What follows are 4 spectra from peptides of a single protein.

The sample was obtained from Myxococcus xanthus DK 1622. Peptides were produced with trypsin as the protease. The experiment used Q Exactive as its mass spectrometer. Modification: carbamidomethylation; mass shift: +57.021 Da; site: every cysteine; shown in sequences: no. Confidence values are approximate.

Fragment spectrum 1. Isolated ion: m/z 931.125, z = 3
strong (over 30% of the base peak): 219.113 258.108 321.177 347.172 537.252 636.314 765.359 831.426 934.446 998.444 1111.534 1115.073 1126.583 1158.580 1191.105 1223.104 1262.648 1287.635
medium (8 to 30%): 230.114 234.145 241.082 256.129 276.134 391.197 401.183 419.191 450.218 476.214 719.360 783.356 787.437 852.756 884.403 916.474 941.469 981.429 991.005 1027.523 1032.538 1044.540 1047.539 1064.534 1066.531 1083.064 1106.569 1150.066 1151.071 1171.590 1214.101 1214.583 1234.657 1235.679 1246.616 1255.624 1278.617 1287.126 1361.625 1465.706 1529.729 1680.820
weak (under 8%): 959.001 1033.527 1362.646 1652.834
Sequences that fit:
1) AFQESTFVRPVPASYINTM[Oxidation]VSESSK, 99%
Identified fragments:
mz,ion
219.11,b2
230.11,int. QE-CO
234.15,y2
256.13,int. PAS
258.11,int. QE
276.13,int. FQ
321.18,y3
347.17,b3
391.20,int. YIN
419.19,int. PASY
450.22,y4
476.21,b4
537.25,y5
636.31,y6
719.36,y7-CH4SO
765.36,y14^2
783.36,y7
884.40,y8
934.45,y9-CH4SO
941.47,y17^2
959.00,y18-CH4SO^2
981.43,y9-NH3
991.01,y18^2
998.44,y9
1032.54,y19-CH4SO^2
1064.53,y19^2
1066.53,b9
1083.06,y20-CH4SO^2
1111.53,y10
1115.07,y20^2
1126.58,y21-CH4SO^2
1150.07,y21-NH3^2
1158.58,y21^2
1171.59,b21^2
1191.11,y22-CH4SO^2
1214.10,y22-H2O^2
1214.58,y22-NH3^2
1223.10,y22^2
1234.66,a11
1262.65,b11
1278.62,y23-NH3^2
1287.13,y23^2
1287.64,y23^2 M+1
1361.63,y12
1529.73,y14
1652.83,a15
1680.82,b15

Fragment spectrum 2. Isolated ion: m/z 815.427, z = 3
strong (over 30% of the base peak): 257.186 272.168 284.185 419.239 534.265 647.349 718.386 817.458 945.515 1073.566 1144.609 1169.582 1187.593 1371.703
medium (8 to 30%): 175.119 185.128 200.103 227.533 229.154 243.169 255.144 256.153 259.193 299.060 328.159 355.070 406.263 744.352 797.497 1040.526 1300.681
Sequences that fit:
1) SAILVGHSMGSFIAQQVALDFPR, 99%
Identified fragments:
mz,ion
175.12,y1
185.13,int. AI
200.10,int. AQ
255.14,y2-NH3
272.17,y2
328.16,int. AQQ
419.24,y3
534.27,y4
647.35,y5
718.39,y6
817.46,y7
945.52,y8
1040.53,b11
1073.57,y9
1144.61,y10
1169.58,b12-H2O
1187.59,b12
1300.68,b13
1371.70,b14

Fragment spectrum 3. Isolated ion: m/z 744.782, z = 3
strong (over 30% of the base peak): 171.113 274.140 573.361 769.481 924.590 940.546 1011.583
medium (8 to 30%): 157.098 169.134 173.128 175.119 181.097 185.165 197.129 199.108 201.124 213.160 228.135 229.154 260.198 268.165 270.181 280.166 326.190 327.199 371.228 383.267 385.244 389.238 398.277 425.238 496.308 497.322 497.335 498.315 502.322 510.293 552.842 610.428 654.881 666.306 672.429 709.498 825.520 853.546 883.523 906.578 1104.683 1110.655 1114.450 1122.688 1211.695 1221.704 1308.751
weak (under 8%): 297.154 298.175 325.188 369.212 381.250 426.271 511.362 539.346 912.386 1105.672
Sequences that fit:
1) VKGLVLVGSAPTVAGNPVALELK, 98%
Identified fragments:
mz,ion
157.10,int. VG
169.13,int. PV-CO
171.11,int. GL
173.13,int. TV-CO
181.10,int. PT-H2O
185.17,int. LV-CO
197.13,int. PV
199.11,int. PT
201.12,int. TV
213.16,int. LV
228.14,int. VAG
260.20,y2
268.17,b3-NH3
270.18,int. GLV
280.17,int. PTV-H2O
298.18,int. PTV
369.21,int. APTV
371.23,y3-H2O
381.25,b4-NH3
383.27,int. GLVL
385.24,y7^2
389.24,y3
398.28,b4
502.32,y4
510.29,int. PVALE
552.84,b12-H2O^2
573.36,y5
610.43,b6
654.88,y13^2
672.43,y6
709.50,b7
769.48,y7
853.55,b9
883.52,y8
906.58,b10-H2O
924.59,b10
940.55,y9
1011.58,y10
1104.68,b12-H2O
1105.67,b12-NH3
1110.66,y11
1122.69,b12
1211.70,y12
1308.75,y13

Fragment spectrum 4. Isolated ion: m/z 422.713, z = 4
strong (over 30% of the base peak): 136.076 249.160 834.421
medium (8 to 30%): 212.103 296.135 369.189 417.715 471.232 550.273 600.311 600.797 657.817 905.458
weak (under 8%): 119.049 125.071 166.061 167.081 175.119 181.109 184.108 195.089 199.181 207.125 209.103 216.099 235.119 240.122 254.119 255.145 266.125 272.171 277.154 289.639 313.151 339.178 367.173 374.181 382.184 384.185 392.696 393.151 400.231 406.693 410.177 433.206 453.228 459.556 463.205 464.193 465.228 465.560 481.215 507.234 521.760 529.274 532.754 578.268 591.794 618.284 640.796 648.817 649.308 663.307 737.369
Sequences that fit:
1) LYPNTGHAPHAEQPR, 99%
Identified fragments:
mz,ion
136.08,imm Y
175.12,y1
181.11,int. HA-CO
184.11,int. PN-CO
195.09,int. GH
207.13,int. PH-CO
209.10,int. HA
212.10,int. PN
216.10,int. NT
235.12,int. PH
249.16,a2
255.15,y2-NH3
266.13,int. GHA
272.17,y2
277.15,b2
296.14,int. TGH
313.15,int. PNT
367.17,int. TGHA
369.19,y6^2
400.23,y3
410.18,int. NTGH
417.72,y7^2
453.23,y8^2
471.23,y13^3
507.23,int. PNTGH
521.76,y9^2
529.27,y4
550.27,y10^2
578.27,int. PNTGHA
591.79,y11-H2O^2
600.31,y5
600.80,y11^2
648.82,y12-H2O^2
649.31,y12-NH3^2
657.82,y12^2
737.37,y6
834.42,y7
905.46,y8

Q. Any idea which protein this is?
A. Hydrolase, alpha/beta fold family (MXAN_0201, Q1DFU0).

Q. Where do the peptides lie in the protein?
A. SAILVGHSMGSFIAQQVALDFPR (138-160), VKGLVLVGSAPTVAGNPVALELK (162-184), AFQESTFVRPVPASYINTMVSESSK (201-225), LYPNTGHAPHAEQPR (284-298).

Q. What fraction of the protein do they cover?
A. 86 of its 314 residues (27%).